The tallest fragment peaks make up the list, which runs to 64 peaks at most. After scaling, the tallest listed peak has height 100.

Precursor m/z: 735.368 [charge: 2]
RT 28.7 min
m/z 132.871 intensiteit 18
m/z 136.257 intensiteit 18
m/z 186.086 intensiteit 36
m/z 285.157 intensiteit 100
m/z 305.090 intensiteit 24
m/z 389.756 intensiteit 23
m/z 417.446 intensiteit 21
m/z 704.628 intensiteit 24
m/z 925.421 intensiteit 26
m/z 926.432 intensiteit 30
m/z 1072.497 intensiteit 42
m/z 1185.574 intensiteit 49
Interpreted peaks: b3+ at 285.157, y10+ at 1185.574, y9+ at 1072.497, b2+ at 186.086, y8+ isotope at 926.432, y8+ at 925.421
Peptide: NAVLFSAVEDNYK
ID confidence: 0.90
Chemical formula: C66H100N16O22
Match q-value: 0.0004
Protein: Acetyl-CoA synthase subunit delta (CPZ25_018690, A0A4P9CEB2)
Location: 149-161
Organism: Eubacterium maltosivorans

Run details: The sample originates from Eubacterium maltosivorans. Recorded for this sample: material: cells; medium: basal medium with 2.5 g/L peptone and 2.5 g/L yeast extract; time: late exponential phase. Cleaved with trypsin. Acquired on Orbitrap Exploris 480 with HCD.